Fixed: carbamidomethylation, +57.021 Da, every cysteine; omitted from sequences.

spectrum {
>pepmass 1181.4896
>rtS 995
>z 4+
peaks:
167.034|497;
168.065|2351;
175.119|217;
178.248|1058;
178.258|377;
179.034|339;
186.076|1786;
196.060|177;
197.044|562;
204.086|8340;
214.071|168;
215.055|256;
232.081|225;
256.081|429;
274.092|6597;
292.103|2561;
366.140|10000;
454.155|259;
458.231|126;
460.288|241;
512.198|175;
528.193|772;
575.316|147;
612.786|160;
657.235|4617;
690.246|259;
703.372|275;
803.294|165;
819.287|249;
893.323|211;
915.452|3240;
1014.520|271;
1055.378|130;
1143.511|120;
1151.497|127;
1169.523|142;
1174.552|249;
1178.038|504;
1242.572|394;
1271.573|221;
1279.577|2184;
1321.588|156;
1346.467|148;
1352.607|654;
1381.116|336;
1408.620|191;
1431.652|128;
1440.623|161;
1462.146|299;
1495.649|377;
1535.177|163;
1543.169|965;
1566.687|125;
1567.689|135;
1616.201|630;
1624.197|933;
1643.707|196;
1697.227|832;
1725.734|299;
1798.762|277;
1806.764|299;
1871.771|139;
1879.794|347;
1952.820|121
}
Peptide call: GLTFQQNASSM[Oxidation]CVPDQDTAIR carrying about 2368 Da of N-glycan of unsettled composition [very likely, 90%]
Peak assignments: 168.07 HexNAc-2H2O, 175.12 y1, 186.08 HexNAc-H2O, 204.09 HexNAc, 274.09 NeuAc-H2O, 292.10 NeuAc, 366.14 HexHexNAc, 458.23 y8^2, 460.29 y4, 512.20 HexHexNAcFuc, 528.19 Hex2HexNAc, 575.32 y5, 657.24 HexHexNAcNeuAc, 703.37 y6, 915.45 y8, 1014.52 y9, 1174.55 y10, 1178.04 Y0^2, 1279.58 Y1^2, 1321.59 y11, 1352.61 Y1+Fuc^2, 1381.12 Y2^2, 1408.62 y12, 1431.65 y13-CH4SO, 1440.62 b13, 1462.15 Y3^2, 1495.65 y13, 1543.17 Y4^2, 1566.69 y14, 1567.69 y14 isotope, 1624.20 Y5^2

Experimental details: The biological source of the sample is Homo sapiens. The sample: material: blood plasma IgG; clinical group: healthy control. Cleaved with trypsin. Peptides were fragmented with HCD and the spectra were recorded on Orbitrap Fusion Lumos.